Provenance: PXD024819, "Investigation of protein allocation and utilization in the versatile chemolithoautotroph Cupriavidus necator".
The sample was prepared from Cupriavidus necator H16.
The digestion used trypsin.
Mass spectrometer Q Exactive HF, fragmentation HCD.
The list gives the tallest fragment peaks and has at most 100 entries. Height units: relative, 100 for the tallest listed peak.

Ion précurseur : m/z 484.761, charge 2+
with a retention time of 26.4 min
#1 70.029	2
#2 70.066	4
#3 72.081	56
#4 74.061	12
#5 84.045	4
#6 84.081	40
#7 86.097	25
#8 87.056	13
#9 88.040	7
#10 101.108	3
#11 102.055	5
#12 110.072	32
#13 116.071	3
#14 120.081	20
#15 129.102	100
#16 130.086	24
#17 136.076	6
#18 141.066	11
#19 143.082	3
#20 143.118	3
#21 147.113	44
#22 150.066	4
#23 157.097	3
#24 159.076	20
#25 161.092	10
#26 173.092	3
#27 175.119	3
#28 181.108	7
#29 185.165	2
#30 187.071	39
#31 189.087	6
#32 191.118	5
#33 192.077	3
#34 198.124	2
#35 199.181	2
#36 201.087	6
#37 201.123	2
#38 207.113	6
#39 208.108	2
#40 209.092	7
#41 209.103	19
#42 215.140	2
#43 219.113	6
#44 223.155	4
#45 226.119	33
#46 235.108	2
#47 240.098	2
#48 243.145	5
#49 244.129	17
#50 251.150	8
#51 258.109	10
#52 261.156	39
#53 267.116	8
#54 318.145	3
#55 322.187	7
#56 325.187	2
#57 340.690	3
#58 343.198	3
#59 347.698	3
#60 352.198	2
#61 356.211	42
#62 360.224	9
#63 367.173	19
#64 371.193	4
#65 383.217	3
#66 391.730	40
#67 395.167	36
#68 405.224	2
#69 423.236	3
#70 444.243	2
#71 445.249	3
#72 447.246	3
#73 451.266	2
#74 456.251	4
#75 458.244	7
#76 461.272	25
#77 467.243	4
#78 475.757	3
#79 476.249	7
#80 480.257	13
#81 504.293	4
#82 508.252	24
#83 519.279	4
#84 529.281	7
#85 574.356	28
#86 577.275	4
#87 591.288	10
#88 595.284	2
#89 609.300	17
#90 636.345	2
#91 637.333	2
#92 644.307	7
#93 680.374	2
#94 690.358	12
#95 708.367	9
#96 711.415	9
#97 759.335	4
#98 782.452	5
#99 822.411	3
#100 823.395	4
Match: GEAHITVNK [near certain, 99%]
Calculated monoisotopic mass: 967.5087 Da
Intensity explained: 79%
Protein: Serine hydroxymethyltransferase (glyA, Q0K7W0)
Protein's organism: Cupriavidus necator
Measured neutral mass: 967.507 Da
Residues whose order the peaks leave open: none
Fragment assignments: 147.113 is y1 +K; 261.156 is y2 +N; 360.224 is y3 +V; 461.272 is y4 +T; 574.356 is y5 +I; 711.415 is y6 +H; 356.211 is y6^2; 782.452 is y7 +A; 391.730 is y7^2; 456.251 is y8^2 +E; 187.071 is b2 +GE; 258.109 is b3 +A; 395.167 is b4 +H; 508.252 is b5 +I; 609.300 is b6 +T; 708.367 is b7 +V; 822.411 is b8 +N; 129.102 is y1-H2O; 130.086 is y1-NH3; 243.145 is y2-H2O; 244.129 is y2-NH3; 343.198 is y3-NH3; 444.243 is y4-NH3; 347.698 is y6-NH3^2; 383.217 is y7-NH3^2; 447.246 is y8-H2O^2; 240.098 is b3-H2O; 591.288 is b6-H2O; 690.358 is b7-H2O; 159.076 is a2; 367.173 is a4; 480.257 is a5; 680.374 is a7; 475.757 is precursor-H2O^2; 476.249 is precursor-NH3^2; 173.092 is EA-CO internal; 181.108 is AH-CO internal; 201.087 is EA internal; 201.123 is TV internal; 209.103 is AH internal; 215.140 is IT internal; 223.155 is HI-CO internal; 251.150 is HI internal; 322.187 is AHI internal; 352.198 is HIT internal; 423.236 is AHIT internal; 451.266 is HITV internal; 72.081 is Imm-V; 74.061 is Imm-T; 84.045 is Imm-E-H2O; 84.081 is Imm-K-NH3; 86.097 is Imm-L/I; 87.056 is Imm-N; 101.108 is Imm-K; 102.055 is Imm-E; 110.072 is Imm-H